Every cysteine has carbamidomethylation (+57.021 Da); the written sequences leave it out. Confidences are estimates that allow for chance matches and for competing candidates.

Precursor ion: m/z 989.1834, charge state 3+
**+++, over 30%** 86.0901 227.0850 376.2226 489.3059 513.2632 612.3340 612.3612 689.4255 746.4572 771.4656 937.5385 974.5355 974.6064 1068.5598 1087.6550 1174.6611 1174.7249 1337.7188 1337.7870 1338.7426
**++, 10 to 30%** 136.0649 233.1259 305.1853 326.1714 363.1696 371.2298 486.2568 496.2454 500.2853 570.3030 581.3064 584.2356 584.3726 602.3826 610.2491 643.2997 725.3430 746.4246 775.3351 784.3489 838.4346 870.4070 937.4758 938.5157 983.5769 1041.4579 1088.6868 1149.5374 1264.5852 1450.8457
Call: IVQGDVPEVMADCTIYSLDIGSLLAGTK
Probability correct: 0.90
Chemical formula: C129H213N31O44S2 | Intensity explained: 37% | Bonds covered: 13 of 27 | Taxon: Escherichia coli | Residues whose order the peaks leave open: I1-D5, P7-E8, V9-M10, A11-I15, D19-G21, G26-K28
Annotated peaks:
| m/z | ion |
|---|---|
| 305.1853 | y(3) |
| 376.2226 | y(4) |
| 489.3059 | y(5) |
| 602.3826 | y(6) |
| 689.4255 | y(7) |
| 974.5355 | y(10) |
| 1087.6550 | y(11) |
| 1174.6611 | y(12) |
| 1337.7188 | y(13) |
| 513.2632 | b(5) |
| 612.3340 | b(6) |
| 838.4346 | b(8) |
| 1068.5598 | b(10) |
| 584.3726 | y(6)-H2O |
| 496.2454 | b(5)-NH3 |
| 326.1714 | VPE internal |
| 371.2298 | IGSL internal |

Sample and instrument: organism=Escherichia coli. Sample conditions: extract: phosphopeptide enrichment. Proteolytic enzyme: trypsin. The peptides were measured on TripleTOF 5600.